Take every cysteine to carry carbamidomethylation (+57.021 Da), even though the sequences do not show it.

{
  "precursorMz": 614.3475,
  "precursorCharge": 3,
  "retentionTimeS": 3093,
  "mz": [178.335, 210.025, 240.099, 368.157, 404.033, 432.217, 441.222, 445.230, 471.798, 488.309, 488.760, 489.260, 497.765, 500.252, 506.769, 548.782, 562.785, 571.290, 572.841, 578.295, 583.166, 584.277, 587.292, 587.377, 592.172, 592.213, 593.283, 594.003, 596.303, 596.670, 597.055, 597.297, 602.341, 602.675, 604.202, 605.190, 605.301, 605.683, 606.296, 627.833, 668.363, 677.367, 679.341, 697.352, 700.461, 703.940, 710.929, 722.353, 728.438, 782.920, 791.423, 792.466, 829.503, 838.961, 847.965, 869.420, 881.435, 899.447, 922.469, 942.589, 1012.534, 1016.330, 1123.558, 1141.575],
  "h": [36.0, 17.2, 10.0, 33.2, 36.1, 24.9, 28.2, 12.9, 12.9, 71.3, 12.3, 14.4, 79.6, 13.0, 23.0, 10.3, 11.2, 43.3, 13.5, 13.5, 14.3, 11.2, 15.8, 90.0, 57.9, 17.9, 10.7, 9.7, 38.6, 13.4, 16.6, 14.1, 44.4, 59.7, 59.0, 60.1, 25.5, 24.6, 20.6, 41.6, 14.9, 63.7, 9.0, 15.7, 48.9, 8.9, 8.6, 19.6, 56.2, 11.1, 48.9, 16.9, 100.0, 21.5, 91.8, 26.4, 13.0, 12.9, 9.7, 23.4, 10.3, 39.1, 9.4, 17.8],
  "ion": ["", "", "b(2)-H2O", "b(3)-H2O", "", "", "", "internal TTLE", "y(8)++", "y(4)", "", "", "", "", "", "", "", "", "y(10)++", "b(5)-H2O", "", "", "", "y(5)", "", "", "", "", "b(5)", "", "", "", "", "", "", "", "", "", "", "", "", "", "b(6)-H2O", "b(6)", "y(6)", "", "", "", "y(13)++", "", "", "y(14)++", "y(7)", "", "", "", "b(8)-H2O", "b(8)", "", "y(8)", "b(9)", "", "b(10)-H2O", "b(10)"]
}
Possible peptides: {"EQQPITTTLELVDIIK": "confident"}
Molecular formula: C82H141N19O28
Intensity explained: 34%
Bonds covered: 9 of 15
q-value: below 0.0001
Neutral mass: 1840.021 Da
Order not shown by the fragments: E1-Q2, P4-I5, D13-K16

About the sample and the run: Species: Staphylococcus aureus. Sample details: strain: USA300 JE2; material: cells; medium: tryptic soy agar with 100 mM MgCl2; time: 24 h growth; extract: streptavidin enrichment of probe-labelled proteins. The peptides result from digestion with trypsin. Instrument = LTQ Orbitrap; fragmentation = CID.